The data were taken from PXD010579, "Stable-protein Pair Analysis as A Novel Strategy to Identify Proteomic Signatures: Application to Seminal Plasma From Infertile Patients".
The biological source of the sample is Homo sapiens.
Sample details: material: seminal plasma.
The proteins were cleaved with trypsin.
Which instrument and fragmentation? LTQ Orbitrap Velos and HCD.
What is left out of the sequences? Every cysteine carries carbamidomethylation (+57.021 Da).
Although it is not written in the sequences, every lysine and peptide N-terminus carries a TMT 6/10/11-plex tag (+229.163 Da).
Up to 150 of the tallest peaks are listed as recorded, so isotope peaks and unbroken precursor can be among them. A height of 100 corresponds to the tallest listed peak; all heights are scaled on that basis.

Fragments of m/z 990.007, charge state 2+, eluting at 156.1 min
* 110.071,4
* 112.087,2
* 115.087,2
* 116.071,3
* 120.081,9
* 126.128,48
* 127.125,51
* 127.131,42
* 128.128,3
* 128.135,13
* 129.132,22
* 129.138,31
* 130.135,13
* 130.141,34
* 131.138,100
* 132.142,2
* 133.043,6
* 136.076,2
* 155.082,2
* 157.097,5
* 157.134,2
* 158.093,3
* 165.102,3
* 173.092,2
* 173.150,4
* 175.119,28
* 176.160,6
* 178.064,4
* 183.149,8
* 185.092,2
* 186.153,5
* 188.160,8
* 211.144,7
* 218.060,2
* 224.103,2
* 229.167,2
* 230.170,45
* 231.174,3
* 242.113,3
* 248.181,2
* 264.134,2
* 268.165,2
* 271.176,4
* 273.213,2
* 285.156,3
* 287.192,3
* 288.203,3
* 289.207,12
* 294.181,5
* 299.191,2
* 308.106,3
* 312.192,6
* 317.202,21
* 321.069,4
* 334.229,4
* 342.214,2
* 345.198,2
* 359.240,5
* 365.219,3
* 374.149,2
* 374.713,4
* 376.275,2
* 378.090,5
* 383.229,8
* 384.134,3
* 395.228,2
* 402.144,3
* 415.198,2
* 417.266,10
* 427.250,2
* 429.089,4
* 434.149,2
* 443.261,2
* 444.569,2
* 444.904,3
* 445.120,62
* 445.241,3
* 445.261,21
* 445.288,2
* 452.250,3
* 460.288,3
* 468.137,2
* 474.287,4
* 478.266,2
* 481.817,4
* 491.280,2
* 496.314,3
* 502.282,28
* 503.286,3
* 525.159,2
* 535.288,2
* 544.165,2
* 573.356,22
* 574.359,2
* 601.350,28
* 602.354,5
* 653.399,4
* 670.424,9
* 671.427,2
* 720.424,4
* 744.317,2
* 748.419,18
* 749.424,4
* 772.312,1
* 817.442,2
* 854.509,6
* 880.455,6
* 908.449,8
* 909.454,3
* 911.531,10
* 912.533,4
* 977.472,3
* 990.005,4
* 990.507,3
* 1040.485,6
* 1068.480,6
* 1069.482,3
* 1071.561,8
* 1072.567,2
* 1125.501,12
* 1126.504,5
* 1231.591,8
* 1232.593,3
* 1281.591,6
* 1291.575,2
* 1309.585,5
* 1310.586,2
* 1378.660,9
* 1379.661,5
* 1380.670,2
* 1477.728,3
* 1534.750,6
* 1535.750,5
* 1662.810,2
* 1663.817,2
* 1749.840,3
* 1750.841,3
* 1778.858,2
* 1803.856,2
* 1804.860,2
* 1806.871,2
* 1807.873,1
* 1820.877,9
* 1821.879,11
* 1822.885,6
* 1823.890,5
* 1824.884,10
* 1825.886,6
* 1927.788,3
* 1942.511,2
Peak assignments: 175.12 y1 +R | 288.20 y2 +I | 359.24 y3 +A | 460.29 y4 +T | 670.42 y6 +PL | 854.51 y8 +PS | 911.53 y9 +G | 1071.56 y10 +C | 1231.59 y11 +C | 1378.66 y12 +F | 1477.73 y13 +V | 1534.75 y14 +G | 1662.81 y15 +Q | 317.20 b1 +S | 445.26 b2 +Q | 502.28 b3 +G | 601.35 b4 +V | 748.42 b5 +F | 908.45 b6 +C | 1068.48 b7 +C | 1125.50 b8 +G | 1309.59 b10 +PS | 158.09 y1-NH3 | 271.18 y2-NH3 | 342.21 y3-NH3 | 443.26 y4-NH3 | 653.40 y6-NH3 | 427.25 b2-H2O | 1291.58 b10-H2O | 289.21 a1 | 417.27 a2 | 474.29 a3 | 573.36 a4 | 720.42 a5 | 880.46 a6 | 1040.49 a7 | 1281.59 a10 | 990.01 precursor++ | 155.08 internal GP | 157.10 internal GV | 173.09 internal TA | 183.15 internal PL-CO | 185.09 internal PS | 211.14 internal PL | 218.06 internal CG | 224.10 internal GPS-H2O | 242.11 internal GPS | 285.16 internal QGV | 294.18 internal PLT-H2O | 308.11 internal FC | 312.19 internal PLT | 321.07 internal CC | 378.09 internal CCG | 383.23 internal PLTA | 395.23 internal PSPL | 402.14 internal CGPS | 468.14 internal FCC | 496.31 internal PLTAI | 525.16 internal FCCG | 112.09 imm(R-NH3) | 120.08 imm(F) | 133.04 imm(C(cam)) | 230.17 cleaved tag | 126.13 reporter ion | 127.13 reporter ion | 127.13 reporter ion | 128.13 reporter ion | 128.14 reporter ion | 129.13 reporter ion | 129.14 reporter ion | 130.14 reporter ion | 130.14 reporter ion | 131.14 reporter ion | 132.14 reporter ion 13C | 231.17 cleaved tag 13C | 503.29 b3 13C | 574.36 a4 13C | 602.35 b4 13C | 671.43 y6 13C | 749.42 b5 13C | 909.45 b6 13C | 912.53 y9 13C | 990.51 precursor++ 13C | 1069.48 b7 13C | 1072.57 y10 13C | 1126.50 b8 13C | 1232.59 y11 13C | 1310.59 b10 13C | 1379.66 y12 13C | 1380.67 y12 13C2 | 1535.75 y14 13C | 1663.82 y15 13C
Candidate: SQGVFCCGPSPLTAIR 99%
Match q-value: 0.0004; Species: Homo sapiens; Precursor neutral mass: 1977.999 Da; Stretches of unproven order: P9-S10, P11-L12